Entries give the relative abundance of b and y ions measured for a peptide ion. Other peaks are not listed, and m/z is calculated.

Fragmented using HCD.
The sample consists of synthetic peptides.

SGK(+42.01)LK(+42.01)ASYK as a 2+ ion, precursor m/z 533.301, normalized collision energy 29
145.061 70 b(2)
147.113 110 y(1)
310.176 120 y(2)
315.166 889 b(3)
376.221 10 y(6)^2+
397.208 190 y(3)
428.250 90 b(4)
461.274 400 y(7)^2+
468.245 320 y(4)
489.785 90 y(8)^2+
598.356 60 b(5)
638.351 709 y(5)
669.393 30 b(6)
751.435 999 y(6)
756.425 20 b(7)
921.540 110 y(7)
978.562 30 y(8)

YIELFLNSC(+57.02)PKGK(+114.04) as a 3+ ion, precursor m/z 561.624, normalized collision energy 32
261.156 430 y(1)
272.166 20 y(4)^2+
277.155 629 b(2)
318.177 160 y(2)
352.181 20 y(5)^2+
395.697 30 y(6)^2+
406.197 460 b(3)
446.272 100 y(3)
452.719 30 y(7)^2+
509.261 60 y(8)^2+
519.281 140 b(4)
543.325 999 y(4)
582.795 90 y(9)^2+
639.337 50 y(10)^2+
666.350 140 b(5)
703.356 240 y(5)
703.858 40 y(11)^2+
779.434 30 b(6)
790.388 470 y(6)
904.431 539 y(7)
980.509 10 b(8)
1017.515 210 y(8)
1164.583 100 y(9)

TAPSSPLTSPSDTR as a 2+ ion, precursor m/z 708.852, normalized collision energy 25
173.092 30 b(2)
276.167 70 y(2)
444.209 30 b(5)
487.251 40 y(9)^2+
530.767 40 y(10)^2+
575.278 50 y(5)
622.810 999 y(12)^2+
658.328 30 y(13)^2+
662.310 50 y(6)
763.358 40 y(7)
973.495 210 y(9)
1060.527 40 y(10)
1147.559 30 y(11)
1244.612 40 y(12)